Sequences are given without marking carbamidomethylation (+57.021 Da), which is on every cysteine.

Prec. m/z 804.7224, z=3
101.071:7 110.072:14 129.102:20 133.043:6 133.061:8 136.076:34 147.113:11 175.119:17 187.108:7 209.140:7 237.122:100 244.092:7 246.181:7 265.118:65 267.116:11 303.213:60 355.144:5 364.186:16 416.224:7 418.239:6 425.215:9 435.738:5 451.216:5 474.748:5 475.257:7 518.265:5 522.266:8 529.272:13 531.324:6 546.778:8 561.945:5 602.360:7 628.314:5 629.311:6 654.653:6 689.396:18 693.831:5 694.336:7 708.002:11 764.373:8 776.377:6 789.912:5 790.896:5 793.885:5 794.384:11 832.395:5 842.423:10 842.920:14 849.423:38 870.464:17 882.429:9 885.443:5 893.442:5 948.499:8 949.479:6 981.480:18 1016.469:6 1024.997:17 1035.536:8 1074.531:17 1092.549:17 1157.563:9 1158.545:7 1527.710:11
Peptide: TYVSPTHVGSGAYGSVCSAIDKR
Posterior probability: 0.99
Modified residues: only the fixed ones
Chemical formula: C103H162N30O35S
Calculated monoisotopic mass: 2411.1540 Da
Intensity explained: 69%
Cleavages seen: 16 of 22
From protein: Mitogen-activated protein kinase 13 (MAPK13, O15264)
Organism: Homo sapiens
Measured neutral mass: 2411.145 Da
Order not shown by the fragments: T1-Y2, P5-T6, H7-V8, G9-A12
Ion assignments: y1 175.12; y2 303.21; y3 418.24; y4 531.32; y5 602.36; y6 689.40; y7 849.42; y7++ 425.22; y8 948.50; y8++ 474.75; y9 1035.54; y9++ 518.27; y10 1092.55; y10++ 546.78; y11++ 628.31; y15 1527.71; y15++ 764.37; y17++ 882.43; y19++ 981.48; y20++ 1025.00; y21++ 1074.53; b2 265.12; b3 364.19; b4 451.22; b8 885.44; b12 1157.56; y7-NH3 832.40; y20-NH3++ 1016.47; a2 237.12; internal VS 187.11; Imm-H 110.07; Imm-C(cam) 133.04; Imm-Y 136.08

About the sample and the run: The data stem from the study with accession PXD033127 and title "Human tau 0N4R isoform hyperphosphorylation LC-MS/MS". Taxon: Homo sapiens. Sample details: material: recombinant tau 0N4R protein; genotype: wild type tau; treatment: PKA then SAPK4 phosphorylation. For digestion, trypsin was used. Acquisition was done on Q Exactive.